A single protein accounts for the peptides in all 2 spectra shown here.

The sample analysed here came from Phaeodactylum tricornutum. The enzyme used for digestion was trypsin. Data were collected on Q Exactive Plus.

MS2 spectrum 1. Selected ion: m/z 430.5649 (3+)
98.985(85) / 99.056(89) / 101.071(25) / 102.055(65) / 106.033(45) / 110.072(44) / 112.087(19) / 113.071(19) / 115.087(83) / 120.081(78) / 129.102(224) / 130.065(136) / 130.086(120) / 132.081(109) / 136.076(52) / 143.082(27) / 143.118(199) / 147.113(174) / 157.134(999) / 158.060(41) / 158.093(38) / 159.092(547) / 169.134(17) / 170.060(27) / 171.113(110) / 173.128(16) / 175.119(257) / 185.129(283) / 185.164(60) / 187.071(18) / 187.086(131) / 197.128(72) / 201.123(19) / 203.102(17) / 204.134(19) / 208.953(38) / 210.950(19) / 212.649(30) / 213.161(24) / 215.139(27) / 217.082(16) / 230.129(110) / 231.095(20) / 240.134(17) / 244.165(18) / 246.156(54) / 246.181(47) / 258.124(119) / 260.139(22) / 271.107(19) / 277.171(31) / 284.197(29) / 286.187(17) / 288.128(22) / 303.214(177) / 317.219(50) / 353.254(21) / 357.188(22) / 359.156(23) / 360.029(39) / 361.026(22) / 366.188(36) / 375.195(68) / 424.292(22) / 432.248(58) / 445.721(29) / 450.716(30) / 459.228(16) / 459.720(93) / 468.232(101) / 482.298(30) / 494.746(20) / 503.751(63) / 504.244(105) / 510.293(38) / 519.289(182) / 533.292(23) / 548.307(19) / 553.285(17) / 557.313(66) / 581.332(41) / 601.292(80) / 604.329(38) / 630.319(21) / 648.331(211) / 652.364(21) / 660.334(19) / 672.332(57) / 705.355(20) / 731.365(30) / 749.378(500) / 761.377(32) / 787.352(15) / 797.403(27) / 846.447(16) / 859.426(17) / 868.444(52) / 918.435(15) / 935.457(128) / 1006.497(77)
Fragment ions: 175.119 is y1 +R, 303.214 is y2 +K, 519.289 is y4 +SE, 648.331 is y5 +E, 749.378 is y6 +T, 375.195 is y6(2+), 935.457 is y7 +W, 468.232 is y7(2+), 1006.497 is y8 +A, 503.751 is y8(2+), 553.285 is y9(2+) +V, 185.129 is b2 +AI, 284.197 is b3 +V, 158.093 is y1-17, 286.187 is y2-17, 630.319 is y5-18, 731.365 is y6-18, 366.188 is y6-18(2+), 918.435 is y7-17, 459.228 is y7-18(2+), 459.720 is y7-17(2+), 494.746 is y8-18(2+), 157.134 is a2, 143.118 is VA-28 internal, 171.113 is VA internal, 185.164 is IV-28 internal, 203.102 is TE-28 internal, 213.161 is IV internal, 217.082 is ES internal, 230.129 is AW-28 internal, 231.095 is TE internal, 258.124 is AW internal, 102.055 is immonium E, 112.087 is immonium R-17, 159.092 is immonium W
Top candidate: AIVAWTESEKR, high, 99%

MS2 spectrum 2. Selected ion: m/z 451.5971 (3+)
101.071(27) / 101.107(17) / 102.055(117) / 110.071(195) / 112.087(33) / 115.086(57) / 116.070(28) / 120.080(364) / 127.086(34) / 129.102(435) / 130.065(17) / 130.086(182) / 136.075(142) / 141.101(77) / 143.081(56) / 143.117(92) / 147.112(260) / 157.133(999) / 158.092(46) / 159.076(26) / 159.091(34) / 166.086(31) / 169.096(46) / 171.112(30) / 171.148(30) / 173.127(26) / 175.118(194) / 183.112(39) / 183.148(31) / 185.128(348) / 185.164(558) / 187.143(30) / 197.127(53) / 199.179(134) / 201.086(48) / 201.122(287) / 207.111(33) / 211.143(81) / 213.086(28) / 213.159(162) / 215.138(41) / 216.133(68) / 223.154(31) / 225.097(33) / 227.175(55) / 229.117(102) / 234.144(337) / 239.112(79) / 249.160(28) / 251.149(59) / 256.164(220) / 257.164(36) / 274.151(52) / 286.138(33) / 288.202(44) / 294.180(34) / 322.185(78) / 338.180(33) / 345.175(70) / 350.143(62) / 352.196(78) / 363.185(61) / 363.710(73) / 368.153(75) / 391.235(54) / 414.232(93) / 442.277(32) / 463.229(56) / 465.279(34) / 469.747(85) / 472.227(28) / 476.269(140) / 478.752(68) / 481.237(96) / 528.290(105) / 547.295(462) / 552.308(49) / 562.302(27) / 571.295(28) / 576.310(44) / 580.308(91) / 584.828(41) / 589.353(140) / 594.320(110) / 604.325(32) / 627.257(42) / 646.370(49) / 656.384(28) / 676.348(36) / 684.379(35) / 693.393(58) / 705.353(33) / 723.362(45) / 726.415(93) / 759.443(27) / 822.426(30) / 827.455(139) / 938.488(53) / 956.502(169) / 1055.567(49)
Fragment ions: 147.112 is y1 +K, 234.144 is y2 +S, 363.185 is y3 +E, 476.269 is y4 +L, 589.353 is y5 +L, 726.415 is y6 +H, 363.710 is y6(2+), 827.455 is y7 +T, 414.232 is y7(2+), 956.502 is y8 +E, 478.752 is y8(2+), 1055.567 is y9 +V, 528.290 is y9(2+), 584.828 is y10(2+) +L, 185.128 is b2 +AL, 129.102 is y1-18, 130.086 is y1-17, 216.133 is y2-18, 345.175 is y3-18, 938.488 is y8-18, 469.747 is y8-18(2+), 576.310 is y10-17(2+), 157.133 is a2, 350.143 is ETH-18 internal, 352.196 is THL internal, 368.153 is ETH internal, 465.279 is THLL internal, 481.237 is ETHL internal, 101.107 is immonium K, 102.055 is immonium E, 110.071 is immonium H
Top candidate: ALLVETHLLESK, high, 99%

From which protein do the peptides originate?
26S proteasome regulatory subunit Rpn6 N-terminal domain-containing protein (PTTT1_LOCUS39519, A0A8J9SF09).

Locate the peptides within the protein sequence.
AIVAWTESEKR (85-95), ALLVETHLLESK (137-148).

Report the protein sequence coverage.
The coverage comes to 23 of 244 residues, or 9%.